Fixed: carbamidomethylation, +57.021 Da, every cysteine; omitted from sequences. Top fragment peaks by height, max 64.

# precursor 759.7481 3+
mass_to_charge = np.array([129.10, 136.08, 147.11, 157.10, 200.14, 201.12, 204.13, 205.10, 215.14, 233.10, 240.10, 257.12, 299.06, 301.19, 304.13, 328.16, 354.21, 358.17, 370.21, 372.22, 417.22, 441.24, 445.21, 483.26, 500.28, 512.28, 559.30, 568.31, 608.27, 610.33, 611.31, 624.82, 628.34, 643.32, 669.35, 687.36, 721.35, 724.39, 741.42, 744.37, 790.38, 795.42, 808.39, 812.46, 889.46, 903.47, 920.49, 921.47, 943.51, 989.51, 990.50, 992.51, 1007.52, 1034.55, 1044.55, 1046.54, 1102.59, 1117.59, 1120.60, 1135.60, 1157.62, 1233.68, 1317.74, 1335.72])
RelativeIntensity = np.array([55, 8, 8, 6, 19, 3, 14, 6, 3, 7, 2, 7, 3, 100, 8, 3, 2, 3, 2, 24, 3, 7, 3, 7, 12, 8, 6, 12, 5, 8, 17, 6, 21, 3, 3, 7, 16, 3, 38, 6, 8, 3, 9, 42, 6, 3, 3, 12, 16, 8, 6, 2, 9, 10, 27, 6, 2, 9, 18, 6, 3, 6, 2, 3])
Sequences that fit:
- AKPPYSYISLITMAIQQAPGK (99%)
Modified residues: none
Monoisotopic mass: 2276.2239 Da
Explained intensity: 80%
Organism: Homo sapiens
Residues whose order the peaks leave open: A1-K2, P3-I8
Marked peaks: [(129.10, "y1-H2O"), (136.08, "Y immonium"), (147.11, "y1"), (200.14, "b2"), (201.12, "int IS"), (204.13, "y2"), (205.10, "int TM-CO"), (215.14, "int IT"), (233.10, "int TM"), (257.12, "int QQ"), (301.19, "y3"), (304.13, "int TMA"), (328.16, "int QQA"), (354.21, "y4-H2O"), (358.17, "int PPY"), (370.21, "int IQQ"), (372.22, "y4"), (417.22, "int ITMA"), (441.24, "int AIQQ"), (445.21, "int PPYS"), (483.26, "y5-NH3"), (500.28, "y5"), (608.27, "int PPYSY"), (611.31, "y6-NH3"), (628.34, "y6"), (721.35, "int PPYSYI"), (724.39, "y7-NH3"), (741.42, "y7"), (790.38, "b7-NH3"), (812.46, "y8"), (903.47, "b8-NH3"), (920.49, "b8"), (943.51, "y9"), (989.51, "b9-H2O"), (990.50, "b9-NH3"), (1007.52, "b9"), (1044.55, "y10"), (1102.59, "b10-H2O"), (1120.60, "b10"), (1157.62, "y11"), (1233.68, "b11")]

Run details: Biological source: Homo sapiens. Fragmentation: HCD.